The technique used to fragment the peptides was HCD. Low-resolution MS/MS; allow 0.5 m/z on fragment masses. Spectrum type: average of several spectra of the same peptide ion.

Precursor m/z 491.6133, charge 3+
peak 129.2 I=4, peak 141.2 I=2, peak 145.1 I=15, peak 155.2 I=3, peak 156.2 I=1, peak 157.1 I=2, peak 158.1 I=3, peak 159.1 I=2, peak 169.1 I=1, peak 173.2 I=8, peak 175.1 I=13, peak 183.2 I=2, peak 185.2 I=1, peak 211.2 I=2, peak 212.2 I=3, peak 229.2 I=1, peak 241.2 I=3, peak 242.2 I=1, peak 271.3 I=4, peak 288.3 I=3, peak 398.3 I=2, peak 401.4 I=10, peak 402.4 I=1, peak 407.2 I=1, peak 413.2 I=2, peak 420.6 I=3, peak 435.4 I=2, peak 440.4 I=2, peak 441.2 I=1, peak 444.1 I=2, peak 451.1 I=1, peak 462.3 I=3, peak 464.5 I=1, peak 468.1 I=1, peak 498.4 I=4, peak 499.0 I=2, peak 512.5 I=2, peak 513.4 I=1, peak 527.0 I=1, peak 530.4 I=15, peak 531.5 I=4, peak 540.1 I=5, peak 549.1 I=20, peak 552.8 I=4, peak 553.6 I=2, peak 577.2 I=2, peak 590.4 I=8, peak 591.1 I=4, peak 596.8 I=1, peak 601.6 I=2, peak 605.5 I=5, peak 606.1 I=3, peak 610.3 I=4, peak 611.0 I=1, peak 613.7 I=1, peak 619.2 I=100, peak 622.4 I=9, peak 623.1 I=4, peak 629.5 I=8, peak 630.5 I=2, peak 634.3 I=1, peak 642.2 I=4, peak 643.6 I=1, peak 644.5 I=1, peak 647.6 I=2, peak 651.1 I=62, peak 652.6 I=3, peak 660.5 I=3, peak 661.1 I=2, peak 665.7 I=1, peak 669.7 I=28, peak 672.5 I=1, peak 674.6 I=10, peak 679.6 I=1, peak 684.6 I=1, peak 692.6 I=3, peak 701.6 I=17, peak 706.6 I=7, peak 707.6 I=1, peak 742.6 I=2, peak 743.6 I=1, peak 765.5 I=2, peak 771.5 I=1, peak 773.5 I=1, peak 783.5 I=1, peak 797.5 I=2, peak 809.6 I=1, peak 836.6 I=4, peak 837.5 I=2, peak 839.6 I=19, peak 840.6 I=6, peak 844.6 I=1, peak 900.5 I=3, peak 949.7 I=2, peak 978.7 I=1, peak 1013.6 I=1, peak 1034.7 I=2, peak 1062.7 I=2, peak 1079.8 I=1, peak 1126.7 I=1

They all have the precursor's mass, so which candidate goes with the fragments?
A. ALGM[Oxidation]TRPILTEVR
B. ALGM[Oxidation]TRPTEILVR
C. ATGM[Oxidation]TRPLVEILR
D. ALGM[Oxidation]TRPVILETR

Candidate C: ATGM[Oxidation]TRPLVEILR.

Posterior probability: 99%
Peaks accounted for: y_1 +R 175.1, y_2 +L 288.3, y_3 +I 401.4, y_4 +E 530.4, y_5 +V 629.5, y_6 +L 742.6, y_7 +P 839.6, y_7²⁺ 420.6, y_8²⁺ +R 498.4, y_9²⁺ +T 549.1, y_10²⁺ +M[Oxidation] 622.4, y_11²⁺ +G 651.1, y_12²⁺ +T 701.6, b_2 +AT 173.2, y_1-NH3 158.1, y_2-NH3 271.3, b_2-H2O 155.2, b_3-H2O 212.2, y_3+i 402.4, y_4+i 531.5, y_5+i 630.5, y_6+i 743.6, y_7+i 840.6